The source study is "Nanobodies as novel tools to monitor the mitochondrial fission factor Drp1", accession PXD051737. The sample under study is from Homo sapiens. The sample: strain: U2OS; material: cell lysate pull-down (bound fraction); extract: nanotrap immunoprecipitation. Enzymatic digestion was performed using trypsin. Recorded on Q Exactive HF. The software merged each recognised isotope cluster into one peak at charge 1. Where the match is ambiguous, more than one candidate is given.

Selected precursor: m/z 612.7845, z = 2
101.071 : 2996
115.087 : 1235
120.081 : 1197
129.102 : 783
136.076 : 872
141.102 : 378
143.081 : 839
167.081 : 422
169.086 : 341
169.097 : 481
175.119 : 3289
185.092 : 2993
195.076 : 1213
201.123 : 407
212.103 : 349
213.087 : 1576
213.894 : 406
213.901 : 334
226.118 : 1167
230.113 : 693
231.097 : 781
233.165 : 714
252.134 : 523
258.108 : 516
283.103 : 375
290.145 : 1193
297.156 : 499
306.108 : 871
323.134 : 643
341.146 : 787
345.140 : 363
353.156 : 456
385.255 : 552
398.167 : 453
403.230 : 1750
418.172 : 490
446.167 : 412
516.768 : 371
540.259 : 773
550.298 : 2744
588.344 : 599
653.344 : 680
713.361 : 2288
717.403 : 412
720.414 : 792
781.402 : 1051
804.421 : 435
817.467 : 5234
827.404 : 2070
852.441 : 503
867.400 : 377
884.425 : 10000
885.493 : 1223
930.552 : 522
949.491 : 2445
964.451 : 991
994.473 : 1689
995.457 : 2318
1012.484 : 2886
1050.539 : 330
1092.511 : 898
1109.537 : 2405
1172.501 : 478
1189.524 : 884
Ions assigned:
mz,ion
175.119,y1
290.145,y2
403.230,y3
550.298,y4
713.361,y5
827.404,y6
884.425,y7
1012.484,y8
1109.537,y9
213.087,b2
341.146,b3
398.167,b4
867.400,y7-NH3
994.473,y8-H2O
995.457,y8-NH3
1092.511,y9-NH3
195.076,b2-H2O
323.134,b3-H2O
185.092,a2
226.118,int. PQ
101.071,immonium Q
120.081,immonium F
136.076,immonium Y
Peptide call: DPQGNYFIDR 0.99
Backbone bonds with an ion: 9 of 9; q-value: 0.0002; Stretches of unproven order: none